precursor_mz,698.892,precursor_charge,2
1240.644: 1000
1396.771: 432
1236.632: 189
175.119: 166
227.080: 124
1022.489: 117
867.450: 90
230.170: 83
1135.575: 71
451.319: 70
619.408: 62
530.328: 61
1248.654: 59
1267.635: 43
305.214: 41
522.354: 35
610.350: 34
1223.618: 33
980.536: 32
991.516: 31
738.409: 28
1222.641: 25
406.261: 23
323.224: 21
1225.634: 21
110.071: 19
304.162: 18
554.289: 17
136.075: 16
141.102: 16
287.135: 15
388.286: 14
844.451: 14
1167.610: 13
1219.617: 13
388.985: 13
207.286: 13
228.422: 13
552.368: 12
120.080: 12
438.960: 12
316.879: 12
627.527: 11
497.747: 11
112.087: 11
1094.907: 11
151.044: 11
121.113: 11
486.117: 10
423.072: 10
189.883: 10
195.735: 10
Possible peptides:
  [TMTpro]-TFGQEIIER	0.99
Molecular formula: C56[13C]7H102N14[15N]2O19
Calculated monoisotopic mass: 1395.7683 Da
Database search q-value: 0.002
Fragment annotation: 112.087: imm R-NH3 | 120.080: imm F | 175.119: y1 | 287.135: y2-NH3 | 304.162: y2 | 305.214: intact tag | 406.261: b1 | 530.328: y4 | 610.350: b3 | 738.409: b4 | 844.451: y7 | 867.450: b5 | 980.536: b6 | 991.516: y8 | 1396.771: p

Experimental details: Proteins were cut into peptides with trypsin. MS/MS acquired on Orbitrap Exploris 480. Note that fragments of known charge are reported as if singly charged.